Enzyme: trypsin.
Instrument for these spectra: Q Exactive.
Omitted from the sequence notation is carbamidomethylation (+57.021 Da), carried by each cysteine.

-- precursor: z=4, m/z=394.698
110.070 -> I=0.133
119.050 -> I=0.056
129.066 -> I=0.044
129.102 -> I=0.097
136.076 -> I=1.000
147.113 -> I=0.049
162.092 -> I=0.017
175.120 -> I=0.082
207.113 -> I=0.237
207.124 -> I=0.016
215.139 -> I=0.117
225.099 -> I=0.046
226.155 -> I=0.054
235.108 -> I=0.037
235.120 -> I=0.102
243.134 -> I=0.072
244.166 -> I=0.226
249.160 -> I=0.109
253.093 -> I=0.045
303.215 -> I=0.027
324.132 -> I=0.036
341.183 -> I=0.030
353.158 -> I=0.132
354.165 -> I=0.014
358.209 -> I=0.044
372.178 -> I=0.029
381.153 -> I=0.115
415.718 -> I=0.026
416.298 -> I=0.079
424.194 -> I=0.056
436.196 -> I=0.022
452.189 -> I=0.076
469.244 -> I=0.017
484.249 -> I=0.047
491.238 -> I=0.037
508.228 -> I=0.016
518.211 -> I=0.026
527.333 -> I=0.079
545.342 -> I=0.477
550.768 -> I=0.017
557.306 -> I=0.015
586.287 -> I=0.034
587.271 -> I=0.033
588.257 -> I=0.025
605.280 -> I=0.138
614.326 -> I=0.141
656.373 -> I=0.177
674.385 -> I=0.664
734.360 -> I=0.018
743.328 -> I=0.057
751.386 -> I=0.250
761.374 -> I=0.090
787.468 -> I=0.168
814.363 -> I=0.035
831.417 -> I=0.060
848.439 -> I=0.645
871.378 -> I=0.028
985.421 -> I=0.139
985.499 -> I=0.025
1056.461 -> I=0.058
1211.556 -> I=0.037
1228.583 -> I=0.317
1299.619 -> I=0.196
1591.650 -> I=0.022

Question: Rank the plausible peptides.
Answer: IYAGADHPHGAQNPK
Confidence in the match: 0.99

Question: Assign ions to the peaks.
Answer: 110.070 -> Imm-H, 129.066 -> internal-AG, 129.102 -> y(1)-H2O, 136.076 -> Imm-Y, 147.113 -> y(1), 207.113 -> internal-YA-CO, 207.124 -> internal-HP-CO, 225.099 -> internal-DH-CO, 226.155 -> y(2)-H2O, 235.108 -> internal-YA, 235.120 -> internal-HP, 244.166 -> y(2), 249.160 -> a(2), 253.093 -> internal-DH, 324.132 -> internal-ADH, 341.183 -> y(3)-NH3, 358.209 -> y(3), 372.178 -> internal-HPH, 381.153 -> internal-GADH, 469.244 -> y(4)-NH3, 491.238 -> internal-PHGAQ, 550.768 -> y(10)++, 557.306 -> y(5), 586.287 -> y(11)++, 605.280 -> internal-PHGAQN, 614.326 -> y(6), 734.360 -> y(7)-NH3, 751.386 -> y(7), 831.417 -> y(8)-NH3, 848.439 -> y(8), 985.499 -> y(9), 1211.556 -> y(12)-NH3, 1228.583 -> y(12), 1299.619 -> y(13)

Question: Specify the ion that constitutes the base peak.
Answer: m/z 136.076 is Imm-Y: the immonium ion of tyrosine.

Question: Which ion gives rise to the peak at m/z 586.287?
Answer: The identity of the m/z 586.287 peak is y(11)++: the last 11 residues (ADHPHGAQNPK), charge 2+.

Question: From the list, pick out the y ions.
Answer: y1, y2, y3, y5, y6, y7, y8, y9, y10, y11, y12 and y13.